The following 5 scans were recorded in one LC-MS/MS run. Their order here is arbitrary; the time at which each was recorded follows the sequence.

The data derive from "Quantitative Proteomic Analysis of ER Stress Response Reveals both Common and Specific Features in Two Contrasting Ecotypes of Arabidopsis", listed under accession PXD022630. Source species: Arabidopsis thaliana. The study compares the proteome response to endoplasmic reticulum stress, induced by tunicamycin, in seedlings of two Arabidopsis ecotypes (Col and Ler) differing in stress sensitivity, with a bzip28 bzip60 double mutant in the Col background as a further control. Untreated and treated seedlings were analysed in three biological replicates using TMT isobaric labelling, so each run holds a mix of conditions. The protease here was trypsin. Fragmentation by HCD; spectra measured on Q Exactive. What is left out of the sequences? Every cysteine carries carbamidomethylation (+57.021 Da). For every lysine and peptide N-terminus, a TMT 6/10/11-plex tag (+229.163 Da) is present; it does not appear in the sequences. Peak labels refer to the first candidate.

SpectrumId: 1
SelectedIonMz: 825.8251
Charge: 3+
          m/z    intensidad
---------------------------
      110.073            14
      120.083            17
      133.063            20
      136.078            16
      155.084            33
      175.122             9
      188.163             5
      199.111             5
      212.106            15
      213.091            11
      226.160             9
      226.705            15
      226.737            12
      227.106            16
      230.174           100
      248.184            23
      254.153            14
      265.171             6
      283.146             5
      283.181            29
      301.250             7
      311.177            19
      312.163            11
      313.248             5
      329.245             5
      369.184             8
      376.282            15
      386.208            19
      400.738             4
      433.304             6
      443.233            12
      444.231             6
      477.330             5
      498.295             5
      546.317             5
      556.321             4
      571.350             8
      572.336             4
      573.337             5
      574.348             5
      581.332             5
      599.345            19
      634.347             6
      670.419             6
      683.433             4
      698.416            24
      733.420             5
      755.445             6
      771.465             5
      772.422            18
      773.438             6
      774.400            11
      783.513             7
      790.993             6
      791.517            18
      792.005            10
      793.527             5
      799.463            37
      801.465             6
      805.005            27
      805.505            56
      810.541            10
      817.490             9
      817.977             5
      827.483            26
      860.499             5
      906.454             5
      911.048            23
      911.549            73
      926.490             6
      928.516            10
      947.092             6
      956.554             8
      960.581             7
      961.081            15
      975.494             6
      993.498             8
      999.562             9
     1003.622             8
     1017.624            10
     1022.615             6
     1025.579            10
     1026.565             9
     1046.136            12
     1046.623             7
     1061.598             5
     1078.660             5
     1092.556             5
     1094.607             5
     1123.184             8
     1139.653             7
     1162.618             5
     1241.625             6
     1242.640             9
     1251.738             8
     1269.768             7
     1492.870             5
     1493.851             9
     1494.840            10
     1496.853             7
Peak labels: {"133.06": "y1 +N", "386.21": "y4 +PGV", "443.23": "y5 +G", "556.32": "y6 +I", "1046.62": "y18(2+)", "498.30": "b3 +GPN", "599.35": "b4 +T", "698.42": "b5 +V", "799.46": "b6 +T", "1025.58": "b8 +PE", "1251.74": "b10 +IL", "805.01": "b11(2+) +K", "911.05": "b13(2+) +PD", "960.58": "b14(2+) +V", "369.18": "y4-NH3", "581.33": "b4-H2O", "571.35": "a4", "670.42": "a5", "771.47": "a6", "230.17": "cleaved tag", "444.23": "y5 iso1", "961.08": "b14(2+) iso1", "1026.57": "b8 iso1"}
Rank 1: GPNTVTPEILKPDVIGPGVN
Reliability: very high, 99%
Elution time: 37.5 minutes

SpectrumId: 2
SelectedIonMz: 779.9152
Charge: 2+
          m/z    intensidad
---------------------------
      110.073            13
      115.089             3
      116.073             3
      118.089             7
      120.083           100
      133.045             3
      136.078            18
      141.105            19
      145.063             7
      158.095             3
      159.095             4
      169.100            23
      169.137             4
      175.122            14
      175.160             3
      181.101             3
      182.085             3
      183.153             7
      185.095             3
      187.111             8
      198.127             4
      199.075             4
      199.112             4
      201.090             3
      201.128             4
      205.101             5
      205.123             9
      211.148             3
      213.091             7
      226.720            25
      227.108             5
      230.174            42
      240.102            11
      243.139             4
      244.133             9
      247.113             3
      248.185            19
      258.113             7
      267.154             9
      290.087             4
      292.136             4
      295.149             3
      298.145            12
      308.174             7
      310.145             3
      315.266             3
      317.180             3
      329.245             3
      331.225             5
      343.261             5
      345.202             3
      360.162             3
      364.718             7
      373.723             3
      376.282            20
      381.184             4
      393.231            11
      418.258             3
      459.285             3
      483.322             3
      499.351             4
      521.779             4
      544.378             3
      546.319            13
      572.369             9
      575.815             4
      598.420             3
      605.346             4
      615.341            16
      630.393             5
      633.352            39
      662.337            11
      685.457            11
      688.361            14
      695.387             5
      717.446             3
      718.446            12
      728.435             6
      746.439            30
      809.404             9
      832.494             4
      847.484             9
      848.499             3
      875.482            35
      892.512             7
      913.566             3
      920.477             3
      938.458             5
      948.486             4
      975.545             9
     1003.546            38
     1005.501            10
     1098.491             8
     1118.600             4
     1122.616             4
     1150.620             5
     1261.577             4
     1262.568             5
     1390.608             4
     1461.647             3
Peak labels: {"118.09": "y1 +V", "205.12": "y2 +S", "331.23": "b1 +T", "418.26": "b2 +S", "546.32": "b3 +Q", "633.35": "b4 +S", "746.44": "b5 +I", "875.48": "b6 +E", "1003.55": "b7 +Q", "1150.62": "b8 +F", "187.11": "y2-H2O", "244.13": "y3-H2O", "615.34": "b4-H2O", "728.44": "b5-H2O", "718.45": "a5", "847.48": "a6", "975.55": "a7", "1122.62": "a8", "292.14": "internal FGS", "120.08": "F immonium", "230.17": "cleaved tag", "848.50": "a6 iso1"}
Rank 1: TSQSIEQFFGSV
Reliability: very high, 99%
Elution time: 43.6 minutes

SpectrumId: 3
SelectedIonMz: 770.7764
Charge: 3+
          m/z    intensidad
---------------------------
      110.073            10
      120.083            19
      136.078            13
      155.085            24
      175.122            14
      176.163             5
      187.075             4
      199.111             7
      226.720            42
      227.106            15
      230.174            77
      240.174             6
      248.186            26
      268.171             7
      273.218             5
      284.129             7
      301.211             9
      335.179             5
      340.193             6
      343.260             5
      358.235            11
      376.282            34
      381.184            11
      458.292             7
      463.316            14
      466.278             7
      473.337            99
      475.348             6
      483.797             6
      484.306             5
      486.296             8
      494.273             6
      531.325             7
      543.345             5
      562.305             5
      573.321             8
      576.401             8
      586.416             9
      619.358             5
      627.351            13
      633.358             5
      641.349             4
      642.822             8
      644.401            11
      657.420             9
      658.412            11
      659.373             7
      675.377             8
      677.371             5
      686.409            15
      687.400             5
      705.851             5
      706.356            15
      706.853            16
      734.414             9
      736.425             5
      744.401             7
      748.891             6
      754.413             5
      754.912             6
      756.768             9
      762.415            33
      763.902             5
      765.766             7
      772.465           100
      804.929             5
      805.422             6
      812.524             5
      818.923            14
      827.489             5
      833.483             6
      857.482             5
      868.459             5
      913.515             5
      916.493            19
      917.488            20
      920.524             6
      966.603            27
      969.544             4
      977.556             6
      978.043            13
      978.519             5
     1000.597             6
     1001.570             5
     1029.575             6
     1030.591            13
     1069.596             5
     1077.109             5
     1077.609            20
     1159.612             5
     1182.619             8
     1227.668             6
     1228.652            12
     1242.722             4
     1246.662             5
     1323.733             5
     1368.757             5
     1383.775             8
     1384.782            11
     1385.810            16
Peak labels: {"376.28": "y1 +K", "473.34": "y2 +P", "586.42": "y3 +L", "358.24": "y4(2+) +E", "812.52": "y5 +P", "966.60": "y7 +PG", "483.80": "y7(2+)", "531.33": "b3 +GLM", "675.38": "b5 +SG", "762.42": "b6 +S", "916.49": "b8 +PG", "1029.58": "b9 +I", "744.40": "b6-H2O", "1227.67": "b11-H2O", "734.41": "a6", "1001.57": "a9", "268.17": "internal PGI", "284.13": "internal GPE", "340.19": "internal PEL", "381.18": "internal PGPE", "494.27": "internal PGPEL", "230.17": "cleaved tag", "484.31": "y7(2+) iso1", "917.49": "b8 iso1"}
Rank 1: GLMSGSPGIESVPGPELPK
Reliability: very high, 99%
Elution time: 35.8 minutes

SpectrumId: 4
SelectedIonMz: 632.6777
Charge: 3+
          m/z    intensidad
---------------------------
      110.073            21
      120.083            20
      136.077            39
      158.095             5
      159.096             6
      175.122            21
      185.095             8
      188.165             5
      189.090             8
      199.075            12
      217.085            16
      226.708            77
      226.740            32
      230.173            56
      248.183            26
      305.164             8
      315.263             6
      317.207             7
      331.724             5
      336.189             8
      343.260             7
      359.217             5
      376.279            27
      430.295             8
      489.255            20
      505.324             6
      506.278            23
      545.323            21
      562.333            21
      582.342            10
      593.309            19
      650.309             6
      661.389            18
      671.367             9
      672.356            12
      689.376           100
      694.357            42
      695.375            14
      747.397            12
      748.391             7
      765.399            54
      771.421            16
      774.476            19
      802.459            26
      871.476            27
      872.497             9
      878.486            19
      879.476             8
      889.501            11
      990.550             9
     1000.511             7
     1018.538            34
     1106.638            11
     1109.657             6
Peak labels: {"175.12": "y1 +R", "506.28": "y4 +PSF", "593.31": "y5 +S", "694.36": "y6 +T", "765.40": "y7 +A", "878.49": "y8 +I", "317.21": "b1 +S", "430.30": "b2 +L", "545.32": "b3 +D", "689.38": "b5 +SG", "802.46": "b6 +I", "889.50": "b7 +S", "1018.54": "b8 +E", "158.10": "y1-NH3", "305.16": "y2-NH3", "489.26": "y4-NH3", "747.40": "y7-H2O", "671.37": "b5-H2O", "871.48": "b7-H2O", "1000.51": "b8-H2O", "661.39": "a5", "774.48": "a6", "990.55": "a8", "185.10": "internal SP", "189.09": "internal TS", "199.08": "internal SE-H2O", "217.09": "internal SE", "120.08": "F immonium", "230.17": "cleaved tag", "748.39": "y7-H2O iso1", "879.48": "y8 iso1"}
Rank 1: SLDSGISEIATSPSFR
Reliability: very high, 99%
Elution time: 31.0 minutes

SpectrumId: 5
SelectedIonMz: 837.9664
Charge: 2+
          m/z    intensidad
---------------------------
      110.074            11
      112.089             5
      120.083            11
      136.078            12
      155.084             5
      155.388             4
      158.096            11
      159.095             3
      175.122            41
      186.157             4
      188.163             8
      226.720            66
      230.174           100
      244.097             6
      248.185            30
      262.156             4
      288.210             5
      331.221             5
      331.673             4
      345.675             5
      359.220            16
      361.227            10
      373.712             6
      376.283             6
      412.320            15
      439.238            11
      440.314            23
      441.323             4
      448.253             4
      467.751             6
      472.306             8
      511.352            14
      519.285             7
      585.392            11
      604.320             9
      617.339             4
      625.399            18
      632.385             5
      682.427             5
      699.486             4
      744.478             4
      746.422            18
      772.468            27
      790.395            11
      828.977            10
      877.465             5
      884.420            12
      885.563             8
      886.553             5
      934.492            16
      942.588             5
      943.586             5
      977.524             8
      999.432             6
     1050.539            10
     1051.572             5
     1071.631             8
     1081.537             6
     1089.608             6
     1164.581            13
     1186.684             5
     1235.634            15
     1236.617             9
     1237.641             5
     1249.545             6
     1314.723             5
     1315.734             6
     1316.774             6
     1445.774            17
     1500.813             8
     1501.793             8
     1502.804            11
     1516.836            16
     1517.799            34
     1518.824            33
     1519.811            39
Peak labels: {"175.12": "y1 +R", "262.16": "y2 +S", "361.23": "y3 +V", "604.32": "y5 +NE", "790.40": "y7 +GE", "1050.54": "y9 +FI", "1164.58": "y10 +N", "1235.63": "y11 +A", "440.31": "b2 +PL", "511.35": "b3 +A", "625.40": "b4 +N", "772.47": "b5 +F", "885.56": "b6 +I", "942.59": "b7 +G", "1071.63": "b8 +E", "1314.72": "b10 +NE", "1500.81": "b12 +VS", "158.10": "y1-NH3", "412.32": "a2", "744.48": "a5", "828.98": "p-H2O(2+)", "112.09": "R-NH3 immonium", "120.08": "F immonium", "230.17": "cleaved tag", "441.32": "b2 iso1", "886.55": "b6 iso1", "943.59": "b7 iso1", "1236.62": "y11 iso1", "1237.64": "y11 iso2", "1315.73": "b10 iso1", "1501.79": "b12 iso1", "1502.80": "b12 iso2"}
Rank 1: PLANFIGENEVSR
Reliability: very high, 99%
Elution time: 31.9 minutes